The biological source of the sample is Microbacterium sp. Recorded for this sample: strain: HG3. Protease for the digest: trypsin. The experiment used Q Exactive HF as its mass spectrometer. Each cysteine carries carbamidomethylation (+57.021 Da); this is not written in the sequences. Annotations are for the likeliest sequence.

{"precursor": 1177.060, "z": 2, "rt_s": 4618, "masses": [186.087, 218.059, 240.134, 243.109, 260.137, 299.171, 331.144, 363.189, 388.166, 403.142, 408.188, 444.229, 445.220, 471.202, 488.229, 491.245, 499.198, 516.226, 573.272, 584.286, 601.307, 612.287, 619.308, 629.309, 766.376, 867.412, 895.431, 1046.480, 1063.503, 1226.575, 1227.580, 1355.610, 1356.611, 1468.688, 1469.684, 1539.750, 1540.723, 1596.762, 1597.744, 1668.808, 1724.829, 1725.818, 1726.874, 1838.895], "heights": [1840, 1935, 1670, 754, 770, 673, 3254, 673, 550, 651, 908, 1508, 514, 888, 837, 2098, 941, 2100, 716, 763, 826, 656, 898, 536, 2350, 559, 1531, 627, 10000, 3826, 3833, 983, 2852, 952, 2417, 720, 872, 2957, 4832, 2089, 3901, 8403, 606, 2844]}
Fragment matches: 186.09 = b2, 218.06 = int GC, 243.11 = b3, 299.17 = int IGAG, 331.14 = int GCI, 363.19 = y3, 403.14 = b4, 444.23 = int GCII, 488.23 = a5, 491.25 = y5, 499.20 = b5-17, 516.23 = b5, 573.27 = int PAEFQ, 612.29 = b6-17, 619.31 = y6, 629.31 = b6, 766.38 = y7, 867.41 = b10-18, 895.43 = y8, 1046.48 = y10-17, 1063.50 = y10, 1226.58 = y11, 1227.58 = y11 M+1, 1355.61 = y12, 1468.69 = y13, 1539.75 = y14, 1596.76 = y15, 1724.83 = y17
Matches:
  GQGCIIGAGALEYPAEFQGASEK | confident
Chemical formula: C102H157N27O35S | Calculated monoisotopic mass: 2352.1056 Da | Bond coverage: 16 of 22 | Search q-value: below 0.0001 | Neutral mass: 2352.105 Da